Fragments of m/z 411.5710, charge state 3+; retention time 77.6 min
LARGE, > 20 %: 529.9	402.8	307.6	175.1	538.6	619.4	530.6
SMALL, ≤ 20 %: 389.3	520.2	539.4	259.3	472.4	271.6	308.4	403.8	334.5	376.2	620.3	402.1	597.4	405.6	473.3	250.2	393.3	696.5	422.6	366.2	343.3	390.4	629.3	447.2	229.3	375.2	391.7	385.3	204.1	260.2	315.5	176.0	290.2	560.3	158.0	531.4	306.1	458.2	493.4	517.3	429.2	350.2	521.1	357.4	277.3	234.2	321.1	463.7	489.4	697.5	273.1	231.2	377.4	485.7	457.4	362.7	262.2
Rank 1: (tmt)-LRDVMVDR (prob. 0.99)
Mods: a TMT 6/10/11-plex tag on the N-terminus; Formula: C49[13C]4H94N15[15N]O15S; Theoretical neutral mass: 1231.6910 Da; Explained intensity: 41%; Bonds covered: 6 of 7; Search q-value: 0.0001; From protein: Tyrosine-protein kinase receptor UFO (AXL, P30530); Organism: Homo sapiens; Residues the ladder does not order: R2-D3
Fragment ions: 175.1 -> y1; 290.2 -> y2; 389.3 -> y3; 520.2 -> y4; 619.4 -> y5; 343.3 -> b1; 307.6 -> b3^2+; 472.4 -> b6^2+; 529.9 -> b7^2+; 390.4 -> y3 isotope; 521.1 -> y4 isotope; 620.3 -> y5 isotope

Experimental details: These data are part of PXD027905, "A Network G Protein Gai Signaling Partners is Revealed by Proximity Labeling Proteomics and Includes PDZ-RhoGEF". The biological material was derived from Homo sapiens. The enzyme used for digestion was trypsin. For these measurements the instrument was Orbitrap Fusion and fragmentation was done by CID. The fragment scans are low resolution (about ±0.5 m/z).